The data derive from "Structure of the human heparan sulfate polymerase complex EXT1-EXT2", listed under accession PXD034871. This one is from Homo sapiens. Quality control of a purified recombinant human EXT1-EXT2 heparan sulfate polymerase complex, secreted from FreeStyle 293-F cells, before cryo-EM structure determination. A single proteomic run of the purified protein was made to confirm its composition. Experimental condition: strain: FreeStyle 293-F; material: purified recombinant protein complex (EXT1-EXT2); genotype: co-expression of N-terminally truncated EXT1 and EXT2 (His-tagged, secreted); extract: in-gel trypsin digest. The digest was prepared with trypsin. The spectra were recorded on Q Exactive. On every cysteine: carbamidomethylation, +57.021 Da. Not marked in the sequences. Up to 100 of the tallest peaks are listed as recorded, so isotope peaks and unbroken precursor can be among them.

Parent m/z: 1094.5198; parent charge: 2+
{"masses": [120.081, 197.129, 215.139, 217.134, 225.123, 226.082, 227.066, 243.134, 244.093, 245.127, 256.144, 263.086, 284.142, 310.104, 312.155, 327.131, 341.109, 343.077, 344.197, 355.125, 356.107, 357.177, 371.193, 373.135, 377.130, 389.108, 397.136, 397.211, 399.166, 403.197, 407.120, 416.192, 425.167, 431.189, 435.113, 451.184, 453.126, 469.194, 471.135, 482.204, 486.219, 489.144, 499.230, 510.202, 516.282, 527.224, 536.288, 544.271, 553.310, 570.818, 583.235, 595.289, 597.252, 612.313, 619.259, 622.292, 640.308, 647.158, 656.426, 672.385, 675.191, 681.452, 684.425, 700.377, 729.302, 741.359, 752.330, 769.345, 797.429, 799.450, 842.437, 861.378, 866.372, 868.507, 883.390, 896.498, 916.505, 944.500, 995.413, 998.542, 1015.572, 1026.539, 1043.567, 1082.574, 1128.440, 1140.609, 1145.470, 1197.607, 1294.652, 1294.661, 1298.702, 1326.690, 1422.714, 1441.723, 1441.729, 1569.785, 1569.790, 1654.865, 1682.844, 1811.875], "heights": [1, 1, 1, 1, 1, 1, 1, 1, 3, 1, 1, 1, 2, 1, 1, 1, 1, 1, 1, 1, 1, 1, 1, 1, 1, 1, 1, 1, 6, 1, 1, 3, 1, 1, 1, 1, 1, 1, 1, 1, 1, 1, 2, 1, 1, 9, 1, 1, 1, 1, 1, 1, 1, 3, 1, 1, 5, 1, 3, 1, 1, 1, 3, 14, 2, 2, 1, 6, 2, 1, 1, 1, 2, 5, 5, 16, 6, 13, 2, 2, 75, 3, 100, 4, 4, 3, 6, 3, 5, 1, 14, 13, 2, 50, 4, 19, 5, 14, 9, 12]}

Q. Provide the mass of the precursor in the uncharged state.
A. Neutral mass: 2187.025 Da; formula: (m/z − 1.00728) × 2.

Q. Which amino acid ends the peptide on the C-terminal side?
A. Aspartate (D).

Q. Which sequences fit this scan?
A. FPDALRPFVPWDQLENED
Estimated confidence: confident
Other contenders: nothing close

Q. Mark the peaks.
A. immonium F (120.081) | internal VP (197.129) | internal LE-CO (215.139) | a2 (217.134) | internal LE-H2O (225.123) | internal LE (243.134) | internal DQ (244.093) | b2 (245.127) | internal PW-CO (256.144) | y2 (263.086) | internal PW (284.142) | internal PFV (344.197) | internal ENE-H2O (355.125) | internal DQL (357.177) | internal QLE (371.193) | internal ENE (373.135) | y3 (377.130) | internal PDAL (397.211) | internal PWD (399.166) | a4 (403.197) | b4 (431.189) | internal DQLE (486.219) | y4-NH3 (489.144) | a5 (516.282) | internal PWDQ (527.224) | b5 (544.271) | internal PDALR (553.310) | b10++ (570.818) | y5 (619.259) | internal PWDQL (640.308) | a6 (672.385) | b6 (700.377) | y6-H2O (729.302) | b7 (797.429) | a8 (916.505) | b8 (944.500) | a9 (1015.572) | b9-NH3 (1026.539) | b9 (1043.567) | y9-NH3 (1128.440) | b10 (1140.609) | y9 (1145.470) | a11 (1298.702) | b11 (1326.690) | b12 (1441.729) | b13 (1569.785) | y15-NH3 (1811.875)

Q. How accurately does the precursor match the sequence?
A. By calculation the m/z is 1094.5209, which means an error of -1.0 ppm.